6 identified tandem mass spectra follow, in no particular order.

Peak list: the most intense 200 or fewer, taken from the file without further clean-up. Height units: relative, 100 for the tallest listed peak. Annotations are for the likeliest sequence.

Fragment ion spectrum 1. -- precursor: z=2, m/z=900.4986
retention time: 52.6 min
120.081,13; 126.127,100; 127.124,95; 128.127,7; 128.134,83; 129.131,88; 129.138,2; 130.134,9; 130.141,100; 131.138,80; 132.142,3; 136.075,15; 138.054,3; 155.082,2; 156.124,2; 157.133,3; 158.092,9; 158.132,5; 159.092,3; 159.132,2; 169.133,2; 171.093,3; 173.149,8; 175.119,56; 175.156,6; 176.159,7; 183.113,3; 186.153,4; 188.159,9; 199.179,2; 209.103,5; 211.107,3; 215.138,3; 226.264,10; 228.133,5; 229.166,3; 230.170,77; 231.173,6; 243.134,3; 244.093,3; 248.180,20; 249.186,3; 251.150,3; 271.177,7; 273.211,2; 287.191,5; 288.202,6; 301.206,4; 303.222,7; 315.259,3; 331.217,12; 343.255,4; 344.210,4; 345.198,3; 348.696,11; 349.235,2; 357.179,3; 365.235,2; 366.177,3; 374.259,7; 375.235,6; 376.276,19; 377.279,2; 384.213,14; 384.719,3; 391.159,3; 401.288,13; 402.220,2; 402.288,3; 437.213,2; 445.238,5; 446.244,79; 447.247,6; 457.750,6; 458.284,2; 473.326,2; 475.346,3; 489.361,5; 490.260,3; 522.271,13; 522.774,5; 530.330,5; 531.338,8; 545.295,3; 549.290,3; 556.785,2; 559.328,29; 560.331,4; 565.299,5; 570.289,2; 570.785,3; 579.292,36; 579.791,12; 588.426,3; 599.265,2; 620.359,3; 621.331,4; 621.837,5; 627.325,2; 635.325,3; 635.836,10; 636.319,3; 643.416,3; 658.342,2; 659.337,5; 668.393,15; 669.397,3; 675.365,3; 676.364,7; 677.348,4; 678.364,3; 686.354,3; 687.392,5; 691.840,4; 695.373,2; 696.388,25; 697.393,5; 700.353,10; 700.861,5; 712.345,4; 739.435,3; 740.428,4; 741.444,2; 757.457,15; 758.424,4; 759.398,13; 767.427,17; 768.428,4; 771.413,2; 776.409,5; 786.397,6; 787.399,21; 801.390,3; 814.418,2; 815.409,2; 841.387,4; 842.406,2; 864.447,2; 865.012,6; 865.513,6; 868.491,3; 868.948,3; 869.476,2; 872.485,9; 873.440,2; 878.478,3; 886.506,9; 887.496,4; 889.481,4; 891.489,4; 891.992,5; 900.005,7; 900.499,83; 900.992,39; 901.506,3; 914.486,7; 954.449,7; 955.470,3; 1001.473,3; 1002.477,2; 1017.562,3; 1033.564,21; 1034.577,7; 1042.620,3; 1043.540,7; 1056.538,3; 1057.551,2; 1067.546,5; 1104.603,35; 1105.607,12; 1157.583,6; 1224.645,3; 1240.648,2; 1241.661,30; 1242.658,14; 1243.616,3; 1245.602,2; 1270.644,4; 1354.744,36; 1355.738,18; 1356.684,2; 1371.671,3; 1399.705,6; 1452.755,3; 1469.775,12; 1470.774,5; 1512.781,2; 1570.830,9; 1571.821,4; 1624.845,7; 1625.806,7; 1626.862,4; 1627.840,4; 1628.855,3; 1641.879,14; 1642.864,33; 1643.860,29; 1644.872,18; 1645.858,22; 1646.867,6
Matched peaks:
ion	m/z
y1 +R	175.119
y2 +I	288.202
y3 +I	401.288
y4 +E	530.330
y5 +L	643.416
y6 +N	757.457
y7 +E	886.506
y8 +F	1033.564
y9 +A	1104.603
y10 +H	1241.661
y10++	621.331
y11 +L	1354.744
y12 +D	1469.775
b1 +[+229.1629]-T	331.217
b2 +D	446.244
b3 +L	559.328
b4 +H	696.388
b5 +A	767.427
b6 +F	914.486
b6++	457.750
b7 +E	1043.540
b7++	522.271
b8 +N	1157.583
b8++	579.292
b9++ +L	635.836
b10 +E	1399.705
b10++	700.353
b11 +I	1512.781
y1-NH3	158.092
y2-NH3	271.177
y6-NH3	740.428
y7-H2O	868.491
y7-NH3	869.476
y10-NH3	1224.645
y12-NH3	1452.755
b8-H2O++	570.289
b8-NH3++	570.785
b9-NH3++	627.325
b10-NH3++	691.840
a1	303.222
a3	531.338
a4	668.393
parent-H2O++	891.489
parent++	900.499
internal HA	209.103
internal LE-CO	215.138
internal NL	228.133
internal LE	243.134
internal EN	244.093
internal LH	251.150
internal ENL	357.179
internal DLH	366.177
internal FEN	391.159
internal DLHA	437.213
F immonium	120.081
whole tag	230.170
reporter	126.127
reporter	127.124
reporter	128.127
reporter	128.134
reporter	129.131
reporter	129.138
reporter	130.134
reporter	130.141
reporter	131.138
reporter 13C	132.142
whole tag 13C	231.173
y3 13C	402.288
b2 13C	447.247
b7++ 13C	522.774
b3 13C	560.331
b8++ 13C	579.791
y10++ 13C	621.837
a4 13C	669.397
b4 13C	697.393
b10++ 13C	700.861
b5 13C	768.428
parent-H2O++ 13C	891.992
y8 13C	1034.577
y9 13C	1105.607
y10 13C	1242.658
y11 13C	1355.738
y12 13C	1470.774
ID: [+229.1629]-TDLHAFENLEIIR
Conf.: 0.99
Formula: C78[13C]4H131N20[15N]O24; Bond coverage: 12 of 12; Taxon: Homo sapiens; Stretches of unproven order: none

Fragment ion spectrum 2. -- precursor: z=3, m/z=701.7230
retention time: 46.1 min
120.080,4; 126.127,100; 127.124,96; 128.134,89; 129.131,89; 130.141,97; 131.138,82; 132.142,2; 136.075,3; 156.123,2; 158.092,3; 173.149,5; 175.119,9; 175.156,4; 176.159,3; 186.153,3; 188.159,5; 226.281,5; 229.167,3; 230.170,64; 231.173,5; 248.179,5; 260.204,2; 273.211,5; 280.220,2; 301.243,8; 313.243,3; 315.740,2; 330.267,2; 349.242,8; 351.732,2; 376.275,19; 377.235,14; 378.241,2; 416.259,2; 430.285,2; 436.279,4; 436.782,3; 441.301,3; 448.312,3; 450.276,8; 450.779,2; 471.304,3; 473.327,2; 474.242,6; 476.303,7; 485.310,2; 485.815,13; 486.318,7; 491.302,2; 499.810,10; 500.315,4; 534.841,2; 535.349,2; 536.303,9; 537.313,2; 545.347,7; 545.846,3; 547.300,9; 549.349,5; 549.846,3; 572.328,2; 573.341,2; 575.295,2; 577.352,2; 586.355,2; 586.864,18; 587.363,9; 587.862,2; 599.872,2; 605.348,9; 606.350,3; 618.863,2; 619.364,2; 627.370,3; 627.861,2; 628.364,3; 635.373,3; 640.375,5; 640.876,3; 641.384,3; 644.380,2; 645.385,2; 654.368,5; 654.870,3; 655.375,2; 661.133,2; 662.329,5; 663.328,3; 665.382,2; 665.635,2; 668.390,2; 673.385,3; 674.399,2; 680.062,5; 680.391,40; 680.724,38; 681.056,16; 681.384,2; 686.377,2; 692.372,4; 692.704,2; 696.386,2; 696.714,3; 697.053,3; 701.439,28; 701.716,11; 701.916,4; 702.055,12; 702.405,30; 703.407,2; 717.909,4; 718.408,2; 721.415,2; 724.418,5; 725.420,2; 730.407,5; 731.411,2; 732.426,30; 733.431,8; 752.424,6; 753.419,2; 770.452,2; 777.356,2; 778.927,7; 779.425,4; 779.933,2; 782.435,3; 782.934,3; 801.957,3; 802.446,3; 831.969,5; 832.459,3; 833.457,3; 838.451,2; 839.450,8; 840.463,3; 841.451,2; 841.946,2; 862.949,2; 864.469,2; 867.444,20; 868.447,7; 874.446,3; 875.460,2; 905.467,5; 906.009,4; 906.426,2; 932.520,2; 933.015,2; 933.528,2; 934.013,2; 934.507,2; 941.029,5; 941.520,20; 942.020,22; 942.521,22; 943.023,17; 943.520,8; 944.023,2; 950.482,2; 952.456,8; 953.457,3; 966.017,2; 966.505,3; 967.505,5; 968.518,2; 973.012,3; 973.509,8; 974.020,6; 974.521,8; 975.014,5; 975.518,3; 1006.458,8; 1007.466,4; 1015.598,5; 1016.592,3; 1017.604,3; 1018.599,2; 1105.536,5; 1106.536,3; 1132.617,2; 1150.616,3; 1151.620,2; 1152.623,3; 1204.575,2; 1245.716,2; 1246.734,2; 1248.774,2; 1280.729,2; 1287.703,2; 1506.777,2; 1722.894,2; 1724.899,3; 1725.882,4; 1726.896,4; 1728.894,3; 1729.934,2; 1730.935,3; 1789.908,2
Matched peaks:
ion	m/z
y1 +K[+229.1629]	376.275
y2 +C[+57.0215]	536.303
y3 +V	635.373
y4 +P	732.426
y5++ +K[+229.1629]	545.347
y6++ +M[+15.9949]	618.863
b1 +[+229.1629]-F	377.235
b2 +V	476.303
b3 +E	605.348
b4 +F	752.424
b5 +D	867.444
b7++ +M[+15.9949]K[+229.1629]	686.377
y6-CH4SO++	586.864
b6-CH4SO	950.482
a1	349.242
a2	448.312
a3	577.352
a4	724.418
a5	839.450
parent-CH4SO+++	680.391
F immonium	120.080
whole tag	230.170
reporter	126.127
reporter	127.124
reporter	128.134
reporter	129.131
reporter	130.141
reporter	131.138
reporter 13C	132.142
whole tag 13C	231.173
b1 13C	378.241
y5++ 13C	545.846
y6-CH4SO++ 13C	587.363
y6-CH4SO++ 13C2	587.862
b3 13C	606.350
y6++ 13C	619.364
parent-CH4SO+++ 13C	680.724
parent-CH4SO+++ 13C2	681.056
a4 13C	725.420
y4 13C	733.431
b5 13C	868.447
ID: [+229.1629]-FVEFDM[+15.9949]K[+229.1629]PVC[+57.0215]K[+229.1629]
Conf.: 0.99
Formula: C88[13C]12H158N17[15N]3O24S2; Bond coverage: 10 of 10; Stretches of unproven order: none

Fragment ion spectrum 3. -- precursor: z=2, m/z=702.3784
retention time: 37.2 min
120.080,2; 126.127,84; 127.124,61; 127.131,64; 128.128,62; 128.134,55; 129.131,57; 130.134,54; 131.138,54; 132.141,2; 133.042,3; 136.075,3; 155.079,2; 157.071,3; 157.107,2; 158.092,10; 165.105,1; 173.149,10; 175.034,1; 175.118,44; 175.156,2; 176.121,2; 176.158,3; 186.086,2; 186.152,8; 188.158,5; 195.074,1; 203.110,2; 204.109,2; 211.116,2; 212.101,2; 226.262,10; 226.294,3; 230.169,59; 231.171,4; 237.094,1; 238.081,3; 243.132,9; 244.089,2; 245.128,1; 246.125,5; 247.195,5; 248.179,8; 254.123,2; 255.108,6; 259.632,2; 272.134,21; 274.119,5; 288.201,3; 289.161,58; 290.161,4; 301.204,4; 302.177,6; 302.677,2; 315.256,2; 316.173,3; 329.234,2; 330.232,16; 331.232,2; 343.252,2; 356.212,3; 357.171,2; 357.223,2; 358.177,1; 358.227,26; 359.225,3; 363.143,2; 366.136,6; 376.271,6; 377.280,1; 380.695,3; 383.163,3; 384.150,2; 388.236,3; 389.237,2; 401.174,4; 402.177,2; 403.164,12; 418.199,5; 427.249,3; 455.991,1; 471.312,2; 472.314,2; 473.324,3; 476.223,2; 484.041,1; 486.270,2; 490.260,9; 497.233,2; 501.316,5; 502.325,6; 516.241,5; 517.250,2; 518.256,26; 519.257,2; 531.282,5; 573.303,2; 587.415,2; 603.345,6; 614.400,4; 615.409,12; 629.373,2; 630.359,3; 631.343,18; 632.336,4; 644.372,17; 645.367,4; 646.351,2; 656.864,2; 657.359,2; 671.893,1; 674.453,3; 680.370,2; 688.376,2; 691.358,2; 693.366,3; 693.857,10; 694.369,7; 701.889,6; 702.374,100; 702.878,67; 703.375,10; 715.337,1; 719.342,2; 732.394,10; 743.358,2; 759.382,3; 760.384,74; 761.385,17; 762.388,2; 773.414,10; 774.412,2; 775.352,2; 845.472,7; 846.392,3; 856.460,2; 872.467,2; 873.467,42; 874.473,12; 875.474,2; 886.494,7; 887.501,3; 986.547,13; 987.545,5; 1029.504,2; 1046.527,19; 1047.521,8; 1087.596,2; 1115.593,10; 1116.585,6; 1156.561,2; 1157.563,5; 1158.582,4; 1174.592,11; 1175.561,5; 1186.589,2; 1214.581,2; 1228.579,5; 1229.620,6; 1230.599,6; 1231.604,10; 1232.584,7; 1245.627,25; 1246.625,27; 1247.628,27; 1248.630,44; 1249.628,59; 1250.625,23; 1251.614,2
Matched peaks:
ion	m/z
y1 +R	175.118
y2 +N	289.161
y3 +E	418.199
y4 +I	531.282
y5 +I	644.372
y6 +E	773.414
y7 +I	886.494
y8 +C[+57.0215]	1046.527
b1 +[+229.1629]-Q	358.227
b2 +C[+57.0215]	518.256
b3 +I	631.343
b4 +E	760.384
b5 +I	873.467
b6 +I	986.547
b7 +E	1115.593
b8 +N	1229.620
y1-H2O	157.107
y1-NH3	158.092
y2-NH3	272.134
y3-NH3	401.174
y8-NH3	1029.504
b4-NH3	743.358
a1	330.232
a2	490.260
a3	603.345
a5	845.472
a7	1087.596
parent-H2O++	693.366
parent-NH3++	693.857
parent++	702.374
internal IE	243.132
internal EN	244.089
internal C[+57.0215]I-CO	246.125
internal C[+57.0215]I	274.119
internal C[+57.0215]IE	403.164
C(cam) immonium	133.042
whole tag	230.169
reporter	126.127
reporter	127.124
reporter	127.131
reporter	128.128
reporter	128.134
reporter	129.131
reporter	130.134
reporter	131.138
reporter 13C	132.141
y1 13C	176.121
whole tag 13C	231.171
y2 13C	290.161
a1 13C	331.232
y3-NH3 13C	402.177
b2 13C	519.257
parent++ 13C	702.878
parent++ 13C2	703.375
b4 13C	761.385
b4 13C2	762.388
y6 13C	774.412
b5 13C	874.473
b5 13C2	875.474
y7 13C	887.501
b6 13C	987.545
ID: [+229.1629]-QC[+57.0215]IEIIENR
Conf.: 0.99
Formula: C56[13C]4H103N16[15N]O19S; Bond coverage: 8 of 8; Taxon: Homo sapiens; Stretches of unproven order: none

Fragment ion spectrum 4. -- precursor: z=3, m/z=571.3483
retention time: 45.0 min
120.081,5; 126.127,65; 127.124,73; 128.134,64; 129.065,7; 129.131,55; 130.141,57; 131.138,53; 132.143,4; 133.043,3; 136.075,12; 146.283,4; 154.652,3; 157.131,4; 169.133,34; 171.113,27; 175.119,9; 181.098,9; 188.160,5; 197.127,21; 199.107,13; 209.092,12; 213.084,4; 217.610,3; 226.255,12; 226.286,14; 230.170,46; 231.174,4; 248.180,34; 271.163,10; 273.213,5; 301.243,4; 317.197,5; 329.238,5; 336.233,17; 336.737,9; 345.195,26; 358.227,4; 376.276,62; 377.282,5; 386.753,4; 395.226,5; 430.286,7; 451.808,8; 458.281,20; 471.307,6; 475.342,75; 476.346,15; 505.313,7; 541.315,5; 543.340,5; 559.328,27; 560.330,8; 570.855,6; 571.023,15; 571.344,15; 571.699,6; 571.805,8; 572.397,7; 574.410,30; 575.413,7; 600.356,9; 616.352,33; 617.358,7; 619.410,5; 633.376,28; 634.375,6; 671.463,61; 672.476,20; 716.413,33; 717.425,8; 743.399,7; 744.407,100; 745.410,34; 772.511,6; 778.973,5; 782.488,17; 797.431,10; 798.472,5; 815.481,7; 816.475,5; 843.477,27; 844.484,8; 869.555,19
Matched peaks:
ion	m/z
y1 +K[+229.1629]	376.276
y2 +V	475.342
y3 +V	574.410
y4 +P	671.463
y4++	336.233
y5 +T	772.511
y5++	386.753
y6 +P	869.555
b1 +[+229.1629]-D	345.195
b2 +L	458.281
b3 +T	559.328
b4 +G	616.352
b5 +Q	744.407
b6 +V	843.477
b3-H2O	541.315
a1	317.197
a2	430.286
a5	716.413
a6	815.481
internal VP-CO	169.133
internal PT-CO	171.113
internal PT-H2O	181.098
internal VP	197.127
internal PT	199.107
internal VPTP	395.226
whole tag	230.170
reporter	126.127
reporter	127.124
reporter	128.134
reporter	129.131
reporter	130.141
reporter	131.138
reporter 13C	132.143
whole tag 13C	231.174
y4++ 13C	336.737
y1 13C	377.282
y2 13C	476.346
b3 13C	560.330
y3 13C	575.413
b4 13C	617.358
b5 13C	745.410
b6 13C	844.484
ID: [+229.1629]-DLTGQVPTPVVK[+229.1629]
Conf.: 0.99
Formula: C72[13C]8H136N16[15N]2O22; Bond coverage: 11 of 11; Taxon: Homo sapiens; Stretches of unproven order: none

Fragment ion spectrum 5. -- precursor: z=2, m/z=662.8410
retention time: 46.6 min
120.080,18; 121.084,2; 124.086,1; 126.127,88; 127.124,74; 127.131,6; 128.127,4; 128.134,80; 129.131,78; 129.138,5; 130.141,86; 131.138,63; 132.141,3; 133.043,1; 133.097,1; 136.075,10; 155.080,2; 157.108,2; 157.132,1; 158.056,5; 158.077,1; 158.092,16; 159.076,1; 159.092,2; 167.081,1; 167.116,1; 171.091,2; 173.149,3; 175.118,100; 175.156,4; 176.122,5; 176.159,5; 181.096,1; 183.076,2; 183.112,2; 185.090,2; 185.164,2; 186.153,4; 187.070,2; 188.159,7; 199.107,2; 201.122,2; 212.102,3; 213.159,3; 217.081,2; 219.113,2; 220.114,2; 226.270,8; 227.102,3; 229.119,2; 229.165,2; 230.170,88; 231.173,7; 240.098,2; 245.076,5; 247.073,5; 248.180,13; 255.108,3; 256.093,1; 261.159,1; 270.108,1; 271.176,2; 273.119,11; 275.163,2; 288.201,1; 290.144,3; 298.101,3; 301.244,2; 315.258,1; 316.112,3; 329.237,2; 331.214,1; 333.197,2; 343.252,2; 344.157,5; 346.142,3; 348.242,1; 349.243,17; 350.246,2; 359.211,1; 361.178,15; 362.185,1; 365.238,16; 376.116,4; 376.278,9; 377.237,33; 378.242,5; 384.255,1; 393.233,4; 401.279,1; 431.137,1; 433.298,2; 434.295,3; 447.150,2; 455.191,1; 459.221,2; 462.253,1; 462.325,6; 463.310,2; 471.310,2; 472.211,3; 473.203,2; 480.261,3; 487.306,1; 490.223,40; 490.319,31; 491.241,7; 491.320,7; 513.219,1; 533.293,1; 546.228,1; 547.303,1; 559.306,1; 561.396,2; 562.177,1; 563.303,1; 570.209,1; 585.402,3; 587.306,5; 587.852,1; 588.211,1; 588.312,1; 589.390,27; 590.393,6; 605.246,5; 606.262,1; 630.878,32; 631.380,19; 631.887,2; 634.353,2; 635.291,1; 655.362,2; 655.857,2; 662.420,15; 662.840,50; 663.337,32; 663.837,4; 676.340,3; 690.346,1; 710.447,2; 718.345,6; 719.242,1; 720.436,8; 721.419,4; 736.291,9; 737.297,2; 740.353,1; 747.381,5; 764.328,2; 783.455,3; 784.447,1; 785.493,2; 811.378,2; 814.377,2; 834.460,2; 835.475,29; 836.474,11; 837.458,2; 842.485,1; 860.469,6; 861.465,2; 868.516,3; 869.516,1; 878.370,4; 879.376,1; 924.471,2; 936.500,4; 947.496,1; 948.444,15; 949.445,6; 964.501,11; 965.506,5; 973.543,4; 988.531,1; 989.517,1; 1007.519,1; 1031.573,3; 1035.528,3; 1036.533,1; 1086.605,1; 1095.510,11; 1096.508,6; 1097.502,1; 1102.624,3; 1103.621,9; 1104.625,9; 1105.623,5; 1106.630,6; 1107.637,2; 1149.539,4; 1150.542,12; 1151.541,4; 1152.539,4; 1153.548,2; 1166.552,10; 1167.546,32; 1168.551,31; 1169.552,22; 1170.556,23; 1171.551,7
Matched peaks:
ion	m/z
y1 +R	175.118
y2 +D	290.144
y3 +A	361.178
y4 +E	490.223
y5 +D	605.246
y6 +M	736.291
y8 +LV	948.444
b1 +[+229.1629]-F	377.237
b2 +L	490.319
b3 +V	589.390
b4 +M	720.436
b6 +DE	964.501
b7 +A	1035.528
b8 +D	1150.542
y1-H2O	157.108
y1-NH3	158.092
y2-NH3	273.119
y3-NH3	344.157
y4-H2O	472.211
y4-NH3	473.203
a1	349.243
a2	462.325
a3	561.396
a6	936.500
parent++	662.840
internal AD-CO	159.076
internal LV-CO	185.164
internal AD	187.070
internal LV	213.159
internal DE-CO	217.081
internal DE	245.076
internal MD	247.073
internal DEA-H2O	298.101
internal DEA	316.112
internal VMD	346.142
internal MDE	376.116
internal DEAD	431.137
internal MDEA	447.150
F immonium	120.080
whole tag	230.170
reporter	126.127
reporter	127.124
reporter	127.131
reporter	128.127
reporter	128.134
reporter	129.131
reporter	129.138
reporter	130.141
reporter	131.138
F immonium 13C	121.084
reporter 13C	132.141
y1 13C	176.122
whole tag 13C	231.173
a1 13C	350.246
y3 13C	362.185
b1 13C	378.242
b2 13C	491.320
b3 13C	590.393
parent++ 13C	663.337
parent++ 13C2	663.837
y6 13C	737.297
y8 13C	949.445
b6 13C	965.506
b7 13C	1036.533
b8 13C	1151.541
b8 13C2	1152.539
b8 13C3	1153.548
ID: [+229.1629]-FLVMDEADR
Conf.: 0.99
Formula: C55[13C]4H94N13[15N]O18S; Bond coverage: 8 of 8; Taxon: Homo sapiens; Stretches of unproven order: none

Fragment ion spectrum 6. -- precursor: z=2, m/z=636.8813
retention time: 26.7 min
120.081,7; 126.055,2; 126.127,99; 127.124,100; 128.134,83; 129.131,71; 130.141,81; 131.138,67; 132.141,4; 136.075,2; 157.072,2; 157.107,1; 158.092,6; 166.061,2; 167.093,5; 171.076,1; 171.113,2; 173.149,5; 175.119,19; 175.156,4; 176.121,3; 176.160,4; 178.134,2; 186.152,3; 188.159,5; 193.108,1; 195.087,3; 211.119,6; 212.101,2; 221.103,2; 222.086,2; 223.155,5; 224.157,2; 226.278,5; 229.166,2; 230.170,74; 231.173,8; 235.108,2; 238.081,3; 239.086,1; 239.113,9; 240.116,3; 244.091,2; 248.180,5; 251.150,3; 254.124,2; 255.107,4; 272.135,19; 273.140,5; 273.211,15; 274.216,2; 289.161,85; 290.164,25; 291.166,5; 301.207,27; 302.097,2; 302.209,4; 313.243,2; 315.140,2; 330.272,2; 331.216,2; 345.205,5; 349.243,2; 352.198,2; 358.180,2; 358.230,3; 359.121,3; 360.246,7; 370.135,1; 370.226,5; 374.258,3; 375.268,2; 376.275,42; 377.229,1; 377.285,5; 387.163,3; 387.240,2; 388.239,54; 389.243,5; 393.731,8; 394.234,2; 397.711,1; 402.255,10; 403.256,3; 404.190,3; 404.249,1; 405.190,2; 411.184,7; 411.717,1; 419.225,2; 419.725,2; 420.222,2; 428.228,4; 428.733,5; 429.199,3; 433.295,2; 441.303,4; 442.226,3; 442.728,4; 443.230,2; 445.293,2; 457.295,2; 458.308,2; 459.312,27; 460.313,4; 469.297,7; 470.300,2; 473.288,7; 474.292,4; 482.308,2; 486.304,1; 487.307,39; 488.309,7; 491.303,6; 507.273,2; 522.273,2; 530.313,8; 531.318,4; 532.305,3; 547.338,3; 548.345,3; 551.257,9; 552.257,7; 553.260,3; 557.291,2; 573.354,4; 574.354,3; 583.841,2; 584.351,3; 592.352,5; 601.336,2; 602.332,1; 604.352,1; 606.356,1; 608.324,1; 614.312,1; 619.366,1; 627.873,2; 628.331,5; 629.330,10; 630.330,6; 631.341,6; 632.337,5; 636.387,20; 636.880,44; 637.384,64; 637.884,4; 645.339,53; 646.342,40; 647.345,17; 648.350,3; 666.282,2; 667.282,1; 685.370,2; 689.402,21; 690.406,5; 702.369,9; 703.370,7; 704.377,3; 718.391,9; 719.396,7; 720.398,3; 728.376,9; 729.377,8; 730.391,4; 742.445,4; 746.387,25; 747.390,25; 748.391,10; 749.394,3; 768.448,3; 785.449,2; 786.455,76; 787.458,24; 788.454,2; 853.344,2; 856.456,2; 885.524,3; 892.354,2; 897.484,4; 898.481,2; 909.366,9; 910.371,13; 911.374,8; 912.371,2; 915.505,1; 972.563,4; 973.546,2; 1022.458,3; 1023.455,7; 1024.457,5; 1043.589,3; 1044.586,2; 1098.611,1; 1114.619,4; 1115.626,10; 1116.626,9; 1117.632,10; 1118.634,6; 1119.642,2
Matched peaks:
ion	m/z
y1 +K[+229.1629]	376.275
y2 +D	491.303
y3 +T	592.352
y4 +P	689.402
y4++	345.205
y5 +P	786.455
y5++	393.731
y6 +V	885.524
y7 +S	972.563
b1 +[+229.1629]-A	301.207
b2 +S	388.239
b3 +V	487.307
b7	897.484
y2-H2O	473.288
y5-H2O	768.448
b2-H2O	370.226
b3-H2O	469.297
a1	273.211
a2	360.246
a3	459.312
parent-H2O++	627.873
parent++	636.880
internal PPTD	411.184
whole tag	230.170
reporter	126.127
reporter	127.124
reporter	128.134
reporter	129.131
reporter	130.141
reporter	131.138
reporter 13C	132.141
whole tag 13C	231.173
a1 13C	274.216
b1 13C	302.209
b2 13C	389.243
y5++ 13C	394.234
a3 13C	460.313
b3-H2O 13C	470.300
y2-H2O 13C	474.292
b3 13C	488.309
parent++ 13C	637.384
parent++ 13C2	637.884
y4 13C	690.406
y5 13C	787.458
y5 13C2	788.454
b7 13C	898.481
ID: [+229.1629]-ASVPPTDK[+229.1629]
Conf.: 0.99
Formula: C51[13C]8H99N11[15N]2O17; Bond coverage: 7 of 7; Taxon: Homo sapiens; Stretches of unproven order: none

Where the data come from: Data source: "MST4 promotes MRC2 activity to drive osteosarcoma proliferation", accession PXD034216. Species sampled: Homo sapiens. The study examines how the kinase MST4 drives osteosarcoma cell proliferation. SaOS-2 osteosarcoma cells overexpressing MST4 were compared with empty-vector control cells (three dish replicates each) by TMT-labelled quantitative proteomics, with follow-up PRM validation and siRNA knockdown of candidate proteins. Sample conditions: strain: SaOS-2; material: osteosarcoma cells; tmt mix: MST4 overexpression and empty vector control, three replicates each. For digestion, trypsin was used. Instrument: Orbitrap Fusion (fragmentation by HCD).